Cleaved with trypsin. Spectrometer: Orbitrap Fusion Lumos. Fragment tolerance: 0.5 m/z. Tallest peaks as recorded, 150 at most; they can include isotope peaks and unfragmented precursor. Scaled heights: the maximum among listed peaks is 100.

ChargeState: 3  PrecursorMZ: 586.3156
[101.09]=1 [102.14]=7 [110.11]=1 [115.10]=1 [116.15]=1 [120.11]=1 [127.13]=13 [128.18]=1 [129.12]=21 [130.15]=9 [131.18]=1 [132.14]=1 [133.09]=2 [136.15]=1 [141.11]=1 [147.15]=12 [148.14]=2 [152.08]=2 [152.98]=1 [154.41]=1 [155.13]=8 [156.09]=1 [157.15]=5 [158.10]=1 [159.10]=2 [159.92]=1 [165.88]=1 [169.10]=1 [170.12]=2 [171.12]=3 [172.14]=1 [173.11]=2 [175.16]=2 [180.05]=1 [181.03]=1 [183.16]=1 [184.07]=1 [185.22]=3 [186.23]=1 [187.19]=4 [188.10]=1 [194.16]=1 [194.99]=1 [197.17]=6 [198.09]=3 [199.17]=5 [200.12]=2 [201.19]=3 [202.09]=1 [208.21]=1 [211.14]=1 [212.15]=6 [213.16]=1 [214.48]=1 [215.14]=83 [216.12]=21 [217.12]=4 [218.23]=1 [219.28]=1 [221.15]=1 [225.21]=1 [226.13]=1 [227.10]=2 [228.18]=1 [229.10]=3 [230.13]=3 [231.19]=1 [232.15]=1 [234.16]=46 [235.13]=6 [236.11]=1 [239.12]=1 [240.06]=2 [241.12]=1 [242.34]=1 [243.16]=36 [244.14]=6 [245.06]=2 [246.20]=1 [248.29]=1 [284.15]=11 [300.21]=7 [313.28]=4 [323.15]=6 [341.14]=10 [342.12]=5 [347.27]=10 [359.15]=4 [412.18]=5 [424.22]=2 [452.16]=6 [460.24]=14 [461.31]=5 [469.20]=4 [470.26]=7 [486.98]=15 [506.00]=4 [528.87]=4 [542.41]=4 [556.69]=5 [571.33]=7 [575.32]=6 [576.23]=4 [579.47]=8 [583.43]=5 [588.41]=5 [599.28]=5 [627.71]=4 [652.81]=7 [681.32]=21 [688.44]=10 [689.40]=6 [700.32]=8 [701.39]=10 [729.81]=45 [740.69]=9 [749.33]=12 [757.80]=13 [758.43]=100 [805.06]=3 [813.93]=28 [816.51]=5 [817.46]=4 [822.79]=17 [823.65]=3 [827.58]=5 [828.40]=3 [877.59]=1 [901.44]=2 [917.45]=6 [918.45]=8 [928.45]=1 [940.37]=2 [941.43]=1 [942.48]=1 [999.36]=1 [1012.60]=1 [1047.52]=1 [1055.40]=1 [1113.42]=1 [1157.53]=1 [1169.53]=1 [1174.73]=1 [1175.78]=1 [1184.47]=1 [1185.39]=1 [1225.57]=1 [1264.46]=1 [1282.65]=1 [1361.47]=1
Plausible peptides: {"LEGPGEQETKLDLISK": 0.99}
Precursor mass error: -0.3 ppm
Explained intensity: 43%
Cleavages seen: 11 of 15
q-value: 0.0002
Observed mass: 1755.925 Da
Fragment matches:
129.12: y1-H2O
147.15: y1
215.14: a2
234.16: y2
243.16: b2
300.21: b3
347.27: y3
460.24: y4
461.31: y4 iso1
486.98: y13+++
575.32: y5
681.32: y12++
688.44: y6
689.40: y6 iso1
729.81: y13++
749.33: y14-NH3++ or y14-H2O++
757.80: y14++
816.51: y7
822.79: y15++